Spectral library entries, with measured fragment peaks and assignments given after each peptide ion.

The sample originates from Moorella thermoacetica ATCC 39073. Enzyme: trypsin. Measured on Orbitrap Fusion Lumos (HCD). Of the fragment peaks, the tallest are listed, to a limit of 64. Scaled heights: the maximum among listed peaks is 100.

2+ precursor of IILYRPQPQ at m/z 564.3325
'901.490' '100' = y(7)
'199.181' '56' = a(2)
'244.130' '32' = y(2)
'788.406' '29' = y(6)
'227.176' '26' = b(2)
'175.119' '25'
'178.246' '22'
'533.240' '21'
'542.244' '19'
'884.536' '16' = b(7)
'271.176' '12'
'1014.571' '12' = y(8)
'756.412' '11'
'277.155' '11' = internal-LY
'136.076' '9' = imm. Y
'797.377' '8'
'744.405' '8'
'856.568' '7'
'200.140' '7'
'547.330' '7'
'249.160' '7' = internal-LY-CO
'555.251' '7'
'957.471' '7'
'215.139' '7'
'658.365' '7'
'319.139' '6'
'129.103' '6'
'228.135' '6'
'625.343' '5' = y(5)
'120.081' '5'
'548.232' '5'
'270.145' '5'
'252.134' '5'
'434.244' '5'
'816.437' '5'
'433.259' '5' = internal-LYR
'197.129' '5'
'226.119' '5' = y(2)-H2O
'147.077' '5' = y(1)
'171.113' '4'
'659.380' '4'
'378.711' '4'
'742.377' '4'
'201.124' '4'
'896.439' '4'
'177.102' '4'
'630.363' '4'
'405.214' '4'
'525.225' '4'
'143.118' '4'
'199.108' '4'
'503.717' '4'
'671.332' '3'
'489.261' '3'
'340.260' '3' = b(3)
'110.071' '3'
'395.201' '3'
'503.228' '3'
'798.369' '3'
'147.113' '3'
'469.242' '3' = y(4)
'205.097' '3'
'229.118' '3'
'902.695' '3'
ID confidence: confident

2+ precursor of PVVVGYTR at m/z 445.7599
'360.029' '100'
'694.389' '92' = y(6)
'169.134' '80' = a(2)
'197.129' '51' = b(2)
'175.119' '45' = y(1)
'595.321' '40' = y(5)
'333.648' '36'
'359.029' '35'
'129.103' '29'
'777.353' '29'
'496.252' '29' = y(4)
'793.459' '24' = y(7)
'187.145' '24'
'676.324' '23'
'242.150' '22'
'120.081' '21'
'136.076' '19' = imm. Y
'679.291' '18'
'245.140' '17'
'243.157' '17'
'147.113' '16'
'159.092' '15'
'561.303' '15'
'244.156' '15'
'342.019' '14'
'296.197' '14' = b(3)
'416.661' '13'
'303.631' '13'
'149.045' '13'
'262.167' '12'
'143.118' '11'
'157.134' '11'
'244.136' '11'
'315.196' '11'
'200.103' '11'
'130.086' '11'
'662.332' '11'
'547.304' '10'
'401.217' '10'
'261.163' '10'
'324.642' '9'
'167.055' '9'
'462.230' '9'
'272.172' '9'
'173.128' '9'
'185.129' '9'
'333.205' '8'
'178.257' '8'
'147.076' '8'
'185.165' '8'
'437.669' '8'
'110.072' '8'
'361.026' '7'
'215.138' '7'
'207.112' '7'
'226.156' '7'
'661.328' '7'
'432.247' '7'
'158.093' '7' = y(1)-NH3
'259.140' '7' = y(2)-NH3
'246.181' '7'
'178.237' '7'
'382.648' '7'
'304.127' '6'
ID confidence: confident